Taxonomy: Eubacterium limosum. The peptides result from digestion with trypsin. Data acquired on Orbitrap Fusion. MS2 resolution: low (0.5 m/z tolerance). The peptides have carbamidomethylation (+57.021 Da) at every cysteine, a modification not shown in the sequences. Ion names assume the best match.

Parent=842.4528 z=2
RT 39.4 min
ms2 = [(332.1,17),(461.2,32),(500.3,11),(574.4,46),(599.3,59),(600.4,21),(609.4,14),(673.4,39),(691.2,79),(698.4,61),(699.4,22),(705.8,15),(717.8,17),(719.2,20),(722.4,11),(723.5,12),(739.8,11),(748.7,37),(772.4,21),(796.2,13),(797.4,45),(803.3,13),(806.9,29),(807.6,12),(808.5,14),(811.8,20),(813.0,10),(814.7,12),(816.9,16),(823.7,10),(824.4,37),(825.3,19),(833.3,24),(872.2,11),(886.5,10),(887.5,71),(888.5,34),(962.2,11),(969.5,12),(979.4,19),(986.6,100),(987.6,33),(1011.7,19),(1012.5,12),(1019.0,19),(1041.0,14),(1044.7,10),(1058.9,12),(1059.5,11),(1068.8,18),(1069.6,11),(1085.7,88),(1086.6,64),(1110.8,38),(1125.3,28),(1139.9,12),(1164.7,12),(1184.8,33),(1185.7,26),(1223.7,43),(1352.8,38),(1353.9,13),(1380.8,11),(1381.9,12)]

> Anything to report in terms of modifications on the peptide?
None.

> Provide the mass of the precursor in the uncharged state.
1682.891 Da, found by subtracting 1.00728 from the m/z and multiplying the difference by 2.

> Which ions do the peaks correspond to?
{"332.1": "y(3)", "461.2": "y(4)", "574.4": "y(5)", "673.4": "y(6)", "772.4": "y(7)", "887.5": "y(8)", "986.6": "y(9)", "1085.7": "y(10)", "1184.8": "y(11)", "1380.8": "y(13)", "691.2": "y(13)++", "748.7": "y(14)++", "500.3": "b(5)", "599.3": "b(6)", "698.4": "b(7)", "797.4": "b(8)", "1011.7": "b(10)", "1223.7": "b(12)", "1352.8": "b(13)", "600.4": "b(6) isotope", "699.4": "b(7) isotope", "888.5": "y(8) isotope", "987.6": "y(9) isotope", "1012.5": "b(10) isotope", "1086.6": "y(10) isotope", "1185.7": "y(11) isotope", "1353.9": "b(13) isotope", "1381.9": "y(13) isotope"}

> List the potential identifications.
1. GMDPVVVVDVVLENAK (very strong)

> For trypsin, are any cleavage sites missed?
Missed sites: 0.